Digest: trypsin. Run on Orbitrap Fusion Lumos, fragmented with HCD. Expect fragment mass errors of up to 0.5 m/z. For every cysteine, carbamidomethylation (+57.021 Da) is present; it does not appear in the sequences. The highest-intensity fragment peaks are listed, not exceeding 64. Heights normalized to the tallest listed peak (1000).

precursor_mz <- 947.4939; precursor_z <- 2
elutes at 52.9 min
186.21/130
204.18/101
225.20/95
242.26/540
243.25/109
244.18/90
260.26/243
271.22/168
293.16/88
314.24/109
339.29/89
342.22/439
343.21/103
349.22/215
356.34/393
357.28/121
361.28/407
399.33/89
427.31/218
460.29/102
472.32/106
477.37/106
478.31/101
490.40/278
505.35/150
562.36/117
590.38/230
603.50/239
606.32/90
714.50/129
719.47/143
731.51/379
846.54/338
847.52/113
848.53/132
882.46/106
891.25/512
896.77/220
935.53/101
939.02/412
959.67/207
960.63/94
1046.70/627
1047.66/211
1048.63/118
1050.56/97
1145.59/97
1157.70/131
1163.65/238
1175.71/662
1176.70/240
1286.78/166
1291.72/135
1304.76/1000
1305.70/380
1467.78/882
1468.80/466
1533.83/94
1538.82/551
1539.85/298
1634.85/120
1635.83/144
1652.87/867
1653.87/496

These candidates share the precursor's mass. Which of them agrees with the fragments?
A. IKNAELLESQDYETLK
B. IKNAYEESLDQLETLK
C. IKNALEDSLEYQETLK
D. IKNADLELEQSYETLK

Candidate B: IKNAYEESLDQLETLK.

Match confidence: 99%
Peak labels:
225.20,b2-17
242.26,b2
260.26,y2
339.29,b3-17
356.34,b3
357.28,b3 iso1
361.28,y3
399.33,a4
427.31,b4
472.32,y4-18
490.40,y4
562.36,a5
590.38,b5
603.50,y5
714.50,y6-17
719.47,b6
731.51,y6
846.54,y7
847.52,y7 iso1
848.53,b7
891.25,y15^2
935.53,b8
959.67,y8
960.63,y8 iso1
1046.70,y9
1047.66,y9 iso1
1048.63,b9
1145.59,b10-18
1157.70,y10-18
1163.65,b10
1175.71,y10
1176.70,y10 iso1
1286.78,y11-18
1291.72,b11
1304.76,y11
1305.70,y11 iso1
1467.78,y12
1468.80,y12 iso1
1533.83,b13
1538.82,y13
1539.85,y13 iso1
1634.85,b14
1635.83,y14-17
1652.87,y14
1653.87,y14 iso1